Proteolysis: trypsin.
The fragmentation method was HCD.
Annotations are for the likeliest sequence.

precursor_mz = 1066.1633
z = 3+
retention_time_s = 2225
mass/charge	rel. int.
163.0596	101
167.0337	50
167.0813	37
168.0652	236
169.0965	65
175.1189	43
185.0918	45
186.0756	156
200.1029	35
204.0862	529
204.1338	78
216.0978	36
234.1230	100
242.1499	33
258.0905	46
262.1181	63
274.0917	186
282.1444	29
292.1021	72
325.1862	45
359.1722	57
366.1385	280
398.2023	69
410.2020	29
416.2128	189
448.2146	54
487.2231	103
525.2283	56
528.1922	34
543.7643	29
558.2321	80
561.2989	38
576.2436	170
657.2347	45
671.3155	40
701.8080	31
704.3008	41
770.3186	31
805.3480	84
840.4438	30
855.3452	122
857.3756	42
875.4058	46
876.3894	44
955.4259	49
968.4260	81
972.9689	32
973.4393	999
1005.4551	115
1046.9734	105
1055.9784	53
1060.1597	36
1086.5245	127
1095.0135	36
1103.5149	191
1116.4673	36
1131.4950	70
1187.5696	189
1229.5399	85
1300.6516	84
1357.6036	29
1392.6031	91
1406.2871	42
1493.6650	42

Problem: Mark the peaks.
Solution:
204.13: y2+
416.21: y4+
576.24: y5+
704.30: y6+
805.35: y7+
876.39: y8+
973.44: y9+
487.22: y9++
1086.52: y10+
543.76: y10++
1187.57: y11+
1300.65: y12+
262.12: b2+
359.17: b3+
671.32: b6+
857.38: b8+
1229.54: b12+
1392.60: b13+
398.20: y4-H2O+
558.23: y5-H2O+
955.43: y9-H2O+
234.12: a2+
1060.16: parent-H2O+++
167.08: internal PS-H2O
169.10: internal PA
185.09: internal PS
216.10: internal SQ
242.15: internal QL
258.09: internal C[+57.0215]P
282.14: internal PPS
410.20: internal PPSQ
525.23: internal PPSQD

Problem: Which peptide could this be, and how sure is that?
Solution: NFPPSQDASGDLYTTSSQLTLPATQC[+57.0215]PDGK (prob. 99%)

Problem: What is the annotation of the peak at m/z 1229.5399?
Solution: The peak at m/z 1229.5399 is the ion b12+, which here means the first 12 residues (NFPPSQDASGDL), charge 1+.

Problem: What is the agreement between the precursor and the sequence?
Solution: Against the calculated m/z of 1066.1628, the error is +0.4 ppm.